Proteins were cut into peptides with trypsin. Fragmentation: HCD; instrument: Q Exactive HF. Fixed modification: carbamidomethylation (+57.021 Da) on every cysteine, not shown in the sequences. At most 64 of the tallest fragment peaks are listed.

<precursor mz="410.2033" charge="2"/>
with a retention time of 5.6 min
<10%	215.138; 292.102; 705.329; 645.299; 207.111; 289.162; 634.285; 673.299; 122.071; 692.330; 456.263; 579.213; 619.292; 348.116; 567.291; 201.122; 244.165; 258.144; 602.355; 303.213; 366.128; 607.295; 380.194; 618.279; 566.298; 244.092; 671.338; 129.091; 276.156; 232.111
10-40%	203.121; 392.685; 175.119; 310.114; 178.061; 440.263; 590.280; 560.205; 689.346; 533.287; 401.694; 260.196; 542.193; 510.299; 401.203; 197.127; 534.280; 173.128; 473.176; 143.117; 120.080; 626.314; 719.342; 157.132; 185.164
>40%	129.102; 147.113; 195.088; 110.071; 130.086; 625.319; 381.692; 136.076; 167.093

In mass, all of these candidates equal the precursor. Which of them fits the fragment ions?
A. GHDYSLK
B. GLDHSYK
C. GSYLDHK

GHDYSLK (A). Matching the b and y ions to the spectrum gives 9 for A, 3 for B and 3 for C.

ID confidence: 99%
Fragment ions: 110.071 = immonium H | 129.102 = y1-H2O | 130.086 = y1-NH3 | 136.076 = immonium Y | 147.113 = y1 | 167.093 = a2 | 173.128 = internal-SL-CO | 195.088 = b2 | 201.122 = internal-SL | 260.196 = y2 | 292.102 = b3-H2O | 310.114 = b3 | 348.116 = internal-DYS-H2O | 366.128 = internal-DYS | 381.692 = y6++ | 401.203 = precursor-H2O++ | 401.694 = precursor-NH3++ | 473.176 = b4 | 560.205 = b5 | 625.319 = y5 | 645.299 = a6 | 673.299 = b6